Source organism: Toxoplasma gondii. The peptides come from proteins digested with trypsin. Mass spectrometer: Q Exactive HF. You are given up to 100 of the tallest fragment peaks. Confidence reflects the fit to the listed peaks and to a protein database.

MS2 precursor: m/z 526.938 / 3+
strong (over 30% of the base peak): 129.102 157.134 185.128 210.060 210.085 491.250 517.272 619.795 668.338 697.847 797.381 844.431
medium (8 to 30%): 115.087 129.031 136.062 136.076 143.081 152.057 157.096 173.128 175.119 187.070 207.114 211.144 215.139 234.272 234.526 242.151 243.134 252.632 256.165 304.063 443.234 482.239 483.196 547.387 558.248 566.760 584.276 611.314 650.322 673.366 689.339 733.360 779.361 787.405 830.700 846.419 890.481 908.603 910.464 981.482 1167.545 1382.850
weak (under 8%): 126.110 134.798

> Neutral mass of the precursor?
By the relation M = (m/z − 1.00728) × 3, M is 1577.792 Da.

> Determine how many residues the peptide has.
17 residues in total.

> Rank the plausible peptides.
  LAGVAGEHGNGVGVGER (very high, 99%)

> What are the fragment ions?
175.119 = y1, 517.272 = y5, 673.366 = y7, 787.405 = y8, 844.431 = y9, 981.482 = y10, 491.250 = y10++, 1167.545 = y12, 584.276 = y12++, 619.795 = y13++, 697.847 = y15++, 733.360 = y16++, 185.128 = b2, 242.151 = b3, 482.239 = b11++, 689.339 = y15-NH3++, 157.134 = a2
Likely interfering peptide: AALEGTATYR, 2+, precursor 526.77. Ions: 143.081 = b2, 256.165 = b3, 611.314 = y5, 668.338 = y6, 797.381 = y7, 910.464 = y8